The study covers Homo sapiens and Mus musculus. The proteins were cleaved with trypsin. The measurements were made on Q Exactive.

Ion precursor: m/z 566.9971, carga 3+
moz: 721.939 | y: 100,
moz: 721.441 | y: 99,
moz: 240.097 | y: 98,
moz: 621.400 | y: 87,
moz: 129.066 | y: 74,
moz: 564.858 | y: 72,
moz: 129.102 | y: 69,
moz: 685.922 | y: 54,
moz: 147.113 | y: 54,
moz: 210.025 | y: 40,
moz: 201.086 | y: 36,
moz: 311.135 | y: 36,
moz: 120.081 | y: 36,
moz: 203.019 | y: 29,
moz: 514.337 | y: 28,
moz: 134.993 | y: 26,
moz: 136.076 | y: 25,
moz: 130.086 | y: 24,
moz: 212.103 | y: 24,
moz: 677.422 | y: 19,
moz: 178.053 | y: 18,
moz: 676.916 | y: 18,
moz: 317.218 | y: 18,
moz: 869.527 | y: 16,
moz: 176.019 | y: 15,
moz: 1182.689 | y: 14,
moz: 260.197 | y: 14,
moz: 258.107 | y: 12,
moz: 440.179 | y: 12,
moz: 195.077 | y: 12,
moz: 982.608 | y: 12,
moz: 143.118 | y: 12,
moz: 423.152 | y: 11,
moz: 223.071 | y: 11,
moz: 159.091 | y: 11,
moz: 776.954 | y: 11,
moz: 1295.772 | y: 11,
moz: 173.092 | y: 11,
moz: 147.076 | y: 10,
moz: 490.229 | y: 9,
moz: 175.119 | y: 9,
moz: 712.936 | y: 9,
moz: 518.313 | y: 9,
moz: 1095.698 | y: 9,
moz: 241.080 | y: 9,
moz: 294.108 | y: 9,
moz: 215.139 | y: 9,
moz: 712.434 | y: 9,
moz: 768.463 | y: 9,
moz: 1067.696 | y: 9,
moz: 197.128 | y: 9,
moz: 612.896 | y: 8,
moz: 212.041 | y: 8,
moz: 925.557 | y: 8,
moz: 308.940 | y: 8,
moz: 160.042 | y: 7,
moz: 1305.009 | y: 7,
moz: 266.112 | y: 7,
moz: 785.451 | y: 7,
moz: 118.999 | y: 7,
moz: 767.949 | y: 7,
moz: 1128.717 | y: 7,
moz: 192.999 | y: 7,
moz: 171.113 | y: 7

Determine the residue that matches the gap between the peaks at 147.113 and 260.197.
The residue matching the gap of 113.084 is leucine or isoleucine (L/I), residue mass 113.084.

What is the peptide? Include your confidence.
  EQAELTGLRLASLGLK | secure

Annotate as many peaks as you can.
{"129.102": "y1-H2O", "130.086": "y1-NH3", "143.118": "int. GL-CO", "147.113": "y1", "171.113": "int. GL", "173.092": "int. AE-CO", "197.128": "int. LT-H2O", "201.086": "int. AE", "215.139": "int. LT", "240.097": "b2-H2O", "241.080": "b2-NH3", "258.107": "b2", "260.197": "y2", "311.135": "b3-H2O", "317.218": "y3", "440.179": "b4-H2O", "514.337": "y10 2+", "564.858": "y11 2+", "621.400": "y12 2+", "676.916": "y13-H2O 2+", "677.422": "y13-H2O 2+ isotope", "685.922": "y13 2+", "712.434": "y14-H2O 2+", "712.936": "y14-H2O 2+ isotope", "721.441": "y14 2+", "721.939": "y14 2+ isotope", "1128.717": "y11"}